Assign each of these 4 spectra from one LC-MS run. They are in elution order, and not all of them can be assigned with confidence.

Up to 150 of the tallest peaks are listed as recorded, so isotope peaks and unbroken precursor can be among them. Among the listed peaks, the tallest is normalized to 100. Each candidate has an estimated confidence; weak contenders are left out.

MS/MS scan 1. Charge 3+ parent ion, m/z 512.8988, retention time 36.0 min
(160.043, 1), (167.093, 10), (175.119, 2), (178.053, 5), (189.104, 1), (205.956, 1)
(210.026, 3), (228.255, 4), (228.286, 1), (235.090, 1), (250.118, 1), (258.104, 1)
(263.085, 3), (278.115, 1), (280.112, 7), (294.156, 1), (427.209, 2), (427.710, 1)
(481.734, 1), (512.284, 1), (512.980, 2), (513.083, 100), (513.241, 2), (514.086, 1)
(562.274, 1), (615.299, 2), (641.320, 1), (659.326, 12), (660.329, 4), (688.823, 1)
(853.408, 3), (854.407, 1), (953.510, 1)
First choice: C(cam)FNYVH(cam)PSHYR (0.90)
Precursor error: +1.1 ppm
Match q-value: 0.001
Peak annotations: 175.119 [y1+], 250.118 [internal-NY-CO], 278.115 [internal-NY], 280.112 [a2+], 294.156 [internal-VH(cam)], 427.209 [y6++], 427.710 [y6++ isotope], 562.274 [y4+], 615.299 [y9++], 641.320 [y5-H2O+], 659.326 [y5+], 660.329 [y5+ isotope], 688.823 [y10++], 853.408 [y6+], 854.407 [y6+ isotope]

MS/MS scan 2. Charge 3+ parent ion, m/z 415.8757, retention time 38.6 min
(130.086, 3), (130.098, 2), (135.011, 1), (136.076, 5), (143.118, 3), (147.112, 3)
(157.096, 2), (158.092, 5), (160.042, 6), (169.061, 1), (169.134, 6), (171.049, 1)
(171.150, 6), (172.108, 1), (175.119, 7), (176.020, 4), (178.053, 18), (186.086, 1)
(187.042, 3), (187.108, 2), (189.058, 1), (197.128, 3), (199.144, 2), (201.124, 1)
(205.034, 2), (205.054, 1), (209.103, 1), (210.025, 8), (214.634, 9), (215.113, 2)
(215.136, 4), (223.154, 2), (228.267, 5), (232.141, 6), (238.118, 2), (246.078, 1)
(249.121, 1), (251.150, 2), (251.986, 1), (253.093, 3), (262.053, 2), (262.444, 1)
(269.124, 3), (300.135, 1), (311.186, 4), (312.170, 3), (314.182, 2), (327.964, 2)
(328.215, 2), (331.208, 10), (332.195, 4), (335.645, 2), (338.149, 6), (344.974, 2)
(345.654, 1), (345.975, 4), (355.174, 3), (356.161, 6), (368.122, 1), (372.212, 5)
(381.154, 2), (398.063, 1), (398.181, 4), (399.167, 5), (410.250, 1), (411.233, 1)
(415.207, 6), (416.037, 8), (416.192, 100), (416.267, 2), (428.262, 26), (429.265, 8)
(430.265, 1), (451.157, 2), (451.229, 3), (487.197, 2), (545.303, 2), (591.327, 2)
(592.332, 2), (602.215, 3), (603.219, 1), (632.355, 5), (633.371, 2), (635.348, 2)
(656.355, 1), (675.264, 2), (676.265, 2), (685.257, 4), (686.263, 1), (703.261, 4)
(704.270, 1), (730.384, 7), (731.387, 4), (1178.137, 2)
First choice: YAHDDTLPVGR at M+2 (0.99)
Peak annotations: 136.076 [imm. Y], 158.092 [y1-NH3+], 175.119 [y1+], 214.634 [y4++], 215.113 [y2-NH3+], 215.136 [y4++ isotope], 232.141 [y2+], 314.182 [y3-NH3+], 331.208 [y3+], 368.122 [internal-HDD], 410.250 [y4-H2O+], 411.233 [y4-NH3+], 415.207 [precursor+++], 428.262 [y4+], 429.265 [y4+ isotope], 430.265 [y4+ 2nd isotope], 487.197 [b4+], 602.215 [b5+], 603.219 [b5+ isotope], 685.257 [b6-H2O+], 686.263 [b6-H2O+ isotope], 703.261 [b6+], 704.270 [b6+ isotope]

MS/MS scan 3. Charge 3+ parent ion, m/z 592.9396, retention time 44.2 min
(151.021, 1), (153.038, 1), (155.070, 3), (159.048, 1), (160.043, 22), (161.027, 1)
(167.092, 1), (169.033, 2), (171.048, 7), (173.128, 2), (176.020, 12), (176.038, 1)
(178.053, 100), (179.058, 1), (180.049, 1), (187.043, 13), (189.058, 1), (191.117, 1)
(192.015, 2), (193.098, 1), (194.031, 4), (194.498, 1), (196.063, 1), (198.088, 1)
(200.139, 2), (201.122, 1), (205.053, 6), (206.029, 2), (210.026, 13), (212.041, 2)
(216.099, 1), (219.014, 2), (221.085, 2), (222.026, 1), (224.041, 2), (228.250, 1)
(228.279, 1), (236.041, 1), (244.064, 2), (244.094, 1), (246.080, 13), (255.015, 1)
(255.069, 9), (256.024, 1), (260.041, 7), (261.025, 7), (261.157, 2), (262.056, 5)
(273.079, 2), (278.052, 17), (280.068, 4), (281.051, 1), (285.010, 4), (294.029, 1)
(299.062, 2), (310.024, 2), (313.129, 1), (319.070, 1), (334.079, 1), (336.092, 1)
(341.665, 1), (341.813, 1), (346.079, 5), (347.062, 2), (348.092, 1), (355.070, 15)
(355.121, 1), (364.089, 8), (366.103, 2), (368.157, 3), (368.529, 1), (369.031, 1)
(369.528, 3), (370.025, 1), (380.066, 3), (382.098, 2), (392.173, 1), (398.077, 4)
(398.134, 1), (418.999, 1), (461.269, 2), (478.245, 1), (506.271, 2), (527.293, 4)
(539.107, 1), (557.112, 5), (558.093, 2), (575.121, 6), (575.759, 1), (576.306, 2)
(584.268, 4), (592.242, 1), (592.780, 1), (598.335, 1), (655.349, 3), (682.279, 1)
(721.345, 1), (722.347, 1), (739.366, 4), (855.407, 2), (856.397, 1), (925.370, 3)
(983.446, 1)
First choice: (cam)-GEHTEAEGGIYDISNK (0.30); else none of these (0.70)
Peak annotations: 216.099 [a2+], 244.094 [b2+], 261.157 [y2+], 576.306 [y5+], 682.279 [b6+], 739.366 [y6+], 925.370 [b9+]

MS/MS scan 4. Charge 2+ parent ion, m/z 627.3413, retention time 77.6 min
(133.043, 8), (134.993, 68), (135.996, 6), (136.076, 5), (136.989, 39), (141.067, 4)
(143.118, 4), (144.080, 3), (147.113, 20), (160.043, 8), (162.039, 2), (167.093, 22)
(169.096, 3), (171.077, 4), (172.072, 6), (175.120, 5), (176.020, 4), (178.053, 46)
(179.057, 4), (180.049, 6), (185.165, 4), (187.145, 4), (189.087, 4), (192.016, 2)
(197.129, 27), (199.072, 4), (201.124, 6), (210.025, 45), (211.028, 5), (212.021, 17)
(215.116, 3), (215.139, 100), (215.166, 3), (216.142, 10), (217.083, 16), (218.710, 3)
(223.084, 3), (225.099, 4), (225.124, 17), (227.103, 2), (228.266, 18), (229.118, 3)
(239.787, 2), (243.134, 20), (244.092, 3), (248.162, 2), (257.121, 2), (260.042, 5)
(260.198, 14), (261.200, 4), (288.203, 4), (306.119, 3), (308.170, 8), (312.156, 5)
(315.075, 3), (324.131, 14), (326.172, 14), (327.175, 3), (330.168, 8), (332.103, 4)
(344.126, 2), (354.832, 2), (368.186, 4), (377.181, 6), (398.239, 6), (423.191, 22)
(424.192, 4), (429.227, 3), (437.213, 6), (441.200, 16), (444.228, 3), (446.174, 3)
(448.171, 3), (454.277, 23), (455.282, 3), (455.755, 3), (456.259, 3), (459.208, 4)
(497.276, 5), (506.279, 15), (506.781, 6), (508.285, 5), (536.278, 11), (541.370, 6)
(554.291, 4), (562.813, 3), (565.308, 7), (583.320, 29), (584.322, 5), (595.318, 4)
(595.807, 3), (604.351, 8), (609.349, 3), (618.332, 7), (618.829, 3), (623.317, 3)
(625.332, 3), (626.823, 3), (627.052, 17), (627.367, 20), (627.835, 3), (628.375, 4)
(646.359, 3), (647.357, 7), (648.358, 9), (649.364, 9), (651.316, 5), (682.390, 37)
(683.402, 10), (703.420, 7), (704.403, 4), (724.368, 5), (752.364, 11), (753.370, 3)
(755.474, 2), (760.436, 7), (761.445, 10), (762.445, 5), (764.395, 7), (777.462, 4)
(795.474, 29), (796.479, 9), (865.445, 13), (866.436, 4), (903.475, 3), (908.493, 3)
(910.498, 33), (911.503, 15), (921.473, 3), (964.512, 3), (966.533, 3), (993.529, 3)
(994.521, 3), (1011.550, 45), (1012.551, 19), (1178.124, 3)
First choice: ELTDLVEH(cam)LK (0.75); else none of these (0.25)
Peak annotations: 147.113 [y1+], 189.087 [internal-TD-CO], 199.072 [internal-TD-H2O], 201.124 [internal-DL-CO], 215.139 [a2+], 216.142 [a2+ isotope], 217.083 [internal-TD], 225.124 [b2-H2O+], 229.118 [internal-DL], 243.134 [b2+], 260.198 [y2+], 261.200 [y2+ isotope], 306.119 [internal-EH(cam)-H2O], 308.170 [internal-H(cam)L], 312.156 [internal-LTD-H2O], 324.131 [internal-EH(cam)], 326.172 [b3-H2O+], 327.175 [b3-H2O+ isotope], 330.168 [internal-LTD], 398.239 [y6++], 437.213 [internal-EH(cam)L], 441.200 [b4-H2O+], 454.277 [y3+], 455.282 [y3+ isotope], 455.755 [y7++], 456.259 [y7++ isotope], 459.208 [b4+], 497.276 [y8-H2O++], 506.279 [y8++], 506.781 [y8++ isotope], 554.291 [b9++], 565.308 [y4-H2O+], 583.320 [y4+], 584.322 [y4+ isotope], 618.332 [precursor-H2O++], 618.829 [precursor-H2O++ isotope], 682.390 [y5+], 777.462 [y6-H2O+], 795.474 [y6+], 796.479 [y6+ isotope], 910.498 [y7+], 911.503 [y7+ isotope], 993.529 [y8-H2O+], 1011.550 [y8+], 1012.551 [y8+ isotope]

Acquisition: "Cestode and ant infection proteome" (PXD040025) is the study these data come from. Sample from Temnothorax nylanderi. Peptides were produced with trypsin as the protease. Fragmentation was carried out by HCD, with Q Exactive HF as the instrument.